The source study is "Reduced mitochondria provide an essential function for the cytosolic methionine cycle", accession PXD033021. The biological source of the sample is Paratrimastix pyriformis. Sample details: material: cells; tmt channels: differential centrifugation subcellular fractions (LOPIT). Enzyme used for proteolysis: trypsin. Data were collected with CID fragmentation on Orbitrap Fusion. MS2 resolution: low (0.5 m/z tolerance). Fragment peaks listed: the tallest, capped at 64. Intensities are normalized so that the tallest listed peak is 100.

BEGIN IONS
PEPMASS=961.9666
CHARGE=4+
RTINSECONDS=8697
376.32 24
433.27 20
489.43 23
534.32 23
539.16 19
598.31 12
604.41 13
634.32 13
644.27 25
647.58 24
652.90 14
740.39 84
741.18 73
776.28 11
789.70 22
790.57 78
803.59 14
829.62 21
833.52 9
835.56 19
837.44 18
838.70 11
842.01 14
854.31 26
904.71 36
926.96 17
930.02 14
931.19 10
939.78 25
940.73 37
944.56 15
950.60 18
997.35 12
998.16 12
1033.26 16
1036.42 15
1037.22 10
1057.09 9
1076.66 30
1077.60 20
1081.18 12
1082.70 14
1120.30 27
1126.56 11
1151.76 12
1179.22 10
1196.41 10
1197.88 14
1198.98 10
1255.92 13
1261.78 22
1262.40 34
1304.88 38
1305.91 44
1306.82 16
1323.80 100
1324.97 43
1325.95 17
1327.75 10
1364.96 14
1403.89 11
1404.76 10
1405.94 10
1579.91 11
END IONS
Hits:
1. [TMT6plex]-QYIFADDLQPGESSADPGAIDC[Carbamidomethyl]SDLIDSTTGK[TMT6plex] (confidence 0.90)
Elemental formula: C159[13C]8H260N38[15N]2O61S
Precursor mass error: -0.8 ppm
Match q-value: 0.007
From protein: ubiquitinyl hydrolase 1 (PAPYR_5347, A0ABQ8UNC9)
Organism: Paratrimastix pyriformis
Measured neutral mass: 3843.837 Da
Peaks accounted for: 376.32 y1 | 433.27 y2 | 534.32 y3 | 634.32 b3 | 835.56 b5-NH3 | 837.44 y6 | 950.60 y7 | 997.35 y17++ | 1033.26 y18++ | 1076.66 y19++ | 1082.70 b7 | 1120.30 y20++ | 1261.78 y23++ | 1323.80 b9 | 1324.97 b9 M+1